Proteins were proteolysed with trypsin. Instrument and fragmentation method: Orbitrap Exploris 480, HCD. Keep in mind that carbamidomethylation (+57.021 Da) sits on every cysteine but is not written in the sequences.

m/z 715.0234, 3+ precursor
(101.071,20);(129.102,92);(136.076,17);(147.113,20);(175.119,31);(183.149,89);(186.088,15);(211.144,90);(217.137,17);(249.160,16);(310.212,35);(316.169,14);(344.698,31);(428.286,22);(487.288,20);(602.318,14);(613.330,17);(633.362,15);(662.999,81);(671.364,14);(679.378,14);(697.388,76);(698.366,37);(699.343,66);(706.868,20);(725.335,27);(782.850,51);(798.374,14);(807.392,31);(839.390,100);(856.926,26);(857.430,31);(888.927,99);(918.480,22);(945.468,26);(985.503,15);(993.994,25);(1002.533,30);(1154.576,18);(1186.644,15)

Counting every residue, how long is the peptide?
Residues: 19.

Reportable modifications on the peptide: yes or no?
Yes, the following: oxidation on M9.

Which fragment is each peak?
y1 +R at 175.119, y8 at 985.503, y12^2 at 725.335, y13^2 +D at 782.850, y14^2 +L at 839.390, y15^2 +V at 888.927, y16^2 +L at 945.468, y17^2 +P at 993.994, y17^3 at 662.999, y14-64^2 at 807.392, y15-64^2 at 856.926, a2 at 129.102, int(VPL) at 310.212, y15-64^2+i at 857.430

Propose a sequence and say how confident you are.
1. GVPLVLDTM[Oxidation]TDDEKLNNPR	high, 90%